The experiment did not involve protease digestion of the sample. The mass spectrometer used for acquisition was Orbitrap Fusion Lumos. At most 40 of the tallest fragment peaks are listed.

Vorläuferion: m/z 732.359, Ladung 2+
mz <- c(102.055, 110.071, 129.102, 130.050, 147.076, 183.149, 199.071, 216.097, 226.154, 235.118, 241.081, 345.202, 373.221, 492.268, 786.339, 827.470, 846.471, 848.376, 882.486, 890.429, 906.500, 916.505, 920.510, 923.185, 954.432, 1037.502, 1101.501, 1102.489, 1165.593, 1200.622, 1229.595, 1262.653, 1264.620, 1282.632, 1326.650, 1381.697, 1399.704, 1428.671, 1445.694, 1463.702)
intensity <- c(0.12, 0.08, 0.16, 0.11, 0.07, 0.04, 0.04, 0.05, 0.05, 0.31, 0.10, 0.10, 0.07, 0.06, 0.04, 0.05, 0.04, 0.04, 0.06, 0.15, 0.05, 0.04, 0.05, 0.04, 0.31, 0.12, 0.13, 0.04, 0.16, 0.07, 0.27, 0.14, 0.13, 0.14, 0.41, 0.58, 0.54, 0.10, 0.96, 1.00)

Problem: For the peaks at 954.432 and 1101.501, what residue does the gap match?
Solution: The gap comes to 147.069. The residue that fits is phenylalanine (F), residue mass 147.068.

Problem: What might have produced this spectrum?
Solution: HPKFPAGGKM(ox)SQY 99%

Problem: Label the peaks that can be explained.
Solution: {"imm. H": 110.071, "b2": 235.118, "b3-H2O": 345.202, "internal-PKF": 373.221, "b4-H2O": 492.268, "y7": 786.339, "y9-CH4SO": 890.429, "b9": 920.510, "y9": 954.432, "y10-CH4SO": 1037.502, "y10": 1101.501, "y11-CH4SO": 1165.593, "y11": 1229.595, "y12-CH4SO": 1262.653, "b12-H2O": 1264.620, "b12": 1282.632, "y12": 1326.650, "prec": 1463.702}

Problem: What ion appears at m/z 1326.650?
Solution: The identity of the m/z 1326.650 peak is y12: the last 12 residues (PKFPAGGKMSQY), charge 1+.

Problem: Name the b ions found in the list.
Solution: b2, b9 and b12.

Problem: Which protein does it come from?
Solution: NADH-cytochrome b5 reductase 3 (CYB5R3, P00387, Homo sapiens), residues 118 to 130.